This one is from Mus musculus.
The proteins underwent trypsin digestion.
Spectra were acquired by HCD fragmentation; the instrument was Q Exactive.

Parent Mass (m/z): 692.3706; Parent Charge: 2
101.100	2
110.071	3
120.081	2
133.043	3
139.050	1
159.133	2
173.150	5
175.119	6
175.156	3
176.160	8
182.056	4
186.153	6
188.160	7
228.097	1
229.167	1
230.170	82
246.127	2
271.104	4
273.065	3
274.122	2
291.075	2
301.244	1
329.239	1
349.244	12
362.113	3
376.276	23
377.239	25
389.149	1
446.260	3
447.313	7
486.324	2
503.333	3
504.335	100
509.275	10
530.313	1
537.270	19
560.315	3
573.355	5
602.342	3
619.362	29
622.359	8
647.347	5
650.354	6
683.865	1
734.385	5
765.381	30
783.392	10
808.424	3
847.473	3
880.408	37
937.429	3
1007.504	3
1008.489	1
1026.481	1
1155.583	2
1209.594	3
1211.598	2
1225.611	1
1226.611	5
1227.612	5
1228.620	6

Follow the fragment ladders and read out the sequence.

The neutral mass calculated from the precursor m/z 692.3706 and charge 2+ is 1382.727 Da.

Beginning at water plus a proton (19.018), read the y ions from the C-terminus:
y1 376.276: +357.258 = K(+229.16)
y2 447.313: +71.037 = A
y3 504.335: +57.022 = G
y4 619.362: +115.027 = perhaps D
y5 734.385: +115.023 = D
y6 847.473: +113.088 = L/I
y7 1007.504: +160.031 = C(+57.02)
What remains between the final y ion and the whole peptide (MH+)? 376.23 = F with the terminal +229.16

b ions read from the N-terminal end; the starting point is a proton (1.007):
b1 377.239: +376.232 = F with the terminal +229.16
b2 537.270: +160.031 = C(+57.02)
b3 650.354: +113.084 = L/I
b4 765.381: +115.027 = D
b5 880.408: +115.027 = perhaps D
b6 937.429: +57.021 = G
Step from the final b ion to the whole peptide (MH+ - H2O): 428.29 = tentatively A + K(+229.16), order unknown

Reading, N- to C-terminus: [TMT6plex]-FC[Carbamidomethyl]LD{115.027}GAK[TMT6plex] (unresolved stretches are given as masses). L is written for L/I.

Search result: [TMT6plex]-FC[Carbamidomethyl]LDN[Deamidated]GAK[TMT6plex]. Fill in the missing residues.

115.027 = N[Deamidated] (calculated 115.027)
The peptide's calculated mass is 1382.727 Da.

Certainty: 99%
Fragment assignments: {"376.276": "y1", "447.313": "y2", "504.335": "y3", "619.362": "y4", "734.385": "y5", "847.473": "y6", "1007.504": "y7", "377.239": "b1", "537.270": "b2", "650.354": "b3", "765.381": "b4", "880.408": "b5", "937.429": "b6", "486.324": "y3-H2O", "349.244": "a1", "509.275": "a2", "622.359": "a3", "246.127": "internal-C[Carbamidomethyl]L-CO", "274.122": "internal-C[Carbamidomethyl]L", "389.149": "internal-C[Carbamidomethyl]LD", "120.081": "imm(F)", "133.043": "imm(C(cam))", "230.170": "tag ion"}